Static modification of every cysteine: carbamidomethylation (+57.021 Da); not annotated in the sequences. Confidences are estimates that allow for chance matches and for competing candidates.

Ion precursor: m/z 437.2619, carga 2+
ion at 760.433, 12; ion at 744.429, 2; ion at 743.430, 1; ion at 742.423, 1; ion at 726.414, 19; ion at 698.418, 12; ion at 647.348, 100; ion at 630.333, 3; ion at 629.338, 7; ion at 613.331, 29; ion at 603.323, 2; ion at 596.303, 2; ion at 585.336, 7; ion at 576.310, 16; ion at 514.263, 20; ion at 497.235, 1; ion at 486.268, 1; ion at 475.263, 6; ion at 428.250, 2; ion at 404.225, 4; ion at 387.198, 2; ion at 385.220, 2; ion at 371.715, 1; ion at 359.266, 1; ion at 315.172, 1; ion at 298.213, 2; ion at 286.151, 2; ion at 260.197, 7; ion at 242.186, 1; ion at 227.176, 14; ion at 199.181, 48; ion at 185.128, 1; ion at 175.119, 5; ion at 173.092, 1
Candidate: IIATATQR (confidence 0.99)
PTMs: none | Calculated mass: 872.5080 Da | Precursor error: +1.5 ppm | Intensity explained: 67% | Bond coverage: 6 of 7 | From protein: Ribonuclease Y (rny, O67622) | Species: Aquifex aeolicus | Precursor neutral mass: 872.509 Da
Annotation: [(173.092, "int AT"), (175.119, "y1+"), (185.128, "int IA"), (199.181, "a2+"), (227.176, "b2+"), (286.151, "y2-NH3+"), (298.213, "b3+"), (315.172, "y6-H2O++"), (371.715, "y7-H2O++"), (387.198, "y3-NH3+"), (404.225, "y3+"), (475.263, "y4+"), (576.310, "y5+"), (629.338, "y6-H2O+"), (647.348, "y6+"), (742.423, "y7-H2O+"), (760.433, "y7+")]
Probable second peptide in the scan: RVEEVLK/2 at m/z 436.76, with y2+ 260.197, y3+ 359.266, b3+ 385.220, b4+ 514.263, b5+ 613.331, b6+ 726.414

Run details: The sample derives from Aquifex aeolicus. Proteolysis was carried out with trypsin. MS instrument: Q Exactive | fragmentation: HCD.